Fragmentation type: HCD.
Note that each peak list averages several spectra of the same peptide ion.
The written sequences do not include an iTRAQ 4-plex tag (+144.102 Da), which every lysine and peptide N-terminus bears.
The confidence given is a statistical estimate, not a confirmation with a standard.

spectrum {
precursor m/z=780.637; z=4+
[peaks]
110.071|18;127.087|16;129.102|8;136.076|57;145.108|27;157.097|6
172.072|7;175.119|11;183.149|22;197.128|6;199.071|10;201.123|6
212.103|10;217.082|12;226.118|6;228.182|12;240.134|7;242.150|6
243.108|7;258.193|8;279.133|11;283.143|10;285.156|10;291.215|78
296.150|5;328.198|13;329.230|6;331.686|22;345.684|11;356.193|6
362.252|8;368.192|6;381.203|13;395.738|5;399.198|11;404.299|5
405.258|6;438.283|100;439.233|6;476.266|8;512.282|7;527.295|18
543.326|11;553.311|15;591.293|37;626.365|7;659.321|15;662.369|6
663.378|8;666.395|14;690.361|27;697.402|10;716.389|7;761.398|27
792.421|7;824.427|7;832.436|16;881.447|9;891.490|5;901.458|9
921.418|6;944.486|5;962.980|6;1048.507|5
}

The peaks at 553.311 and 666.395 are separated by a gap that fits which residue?
The spacing comes out at 113.084. That corresponds to leucine or isoleucine (L/I), residue mass 113.084.

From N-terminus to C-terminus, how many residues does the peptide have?
Residues: 23.

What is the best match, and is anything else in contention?
IAM(ox)DVAASEFYNSENKTYDLDFK (very strong, 99%)

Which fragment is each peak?
136.08 is imm. Y; 145.11 is whole tag; 199.07 is int. SE-18; 217.08 is int. SE; 242.15 is int. VAA; 258.19 is b1; 291.22 is y1; 329.23 is b2; 438.28 is y2; 476.27 is b3; 527.30 is b4-64; 553.31 is y3; 591.29 is b4; 626.37 is b5-64; 662.37 is a5; 666.40 is y4; 690.36 is b5; 697.40 is b6-64; 716.39 is y9^2+; 761.40 is b6; 824.43 is y11^2+; 832.44 is b7; 881.45 is y12^2+; 901.46 is b8-18; 944.49 is y6; 962.98 is y13^2+; 1048.51 is b9

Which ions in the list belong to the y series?
y1, y2, y3, y4, y6, y9, y11, y12 and y13.

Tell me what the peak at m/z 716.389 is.
Peak m/z 716.389 -> y9^2+: the last 9 residues (NKTYDLDFK), charge 2+.

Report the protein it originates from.
Enolase (ENO, Q8IJN7), residues 250 to 272.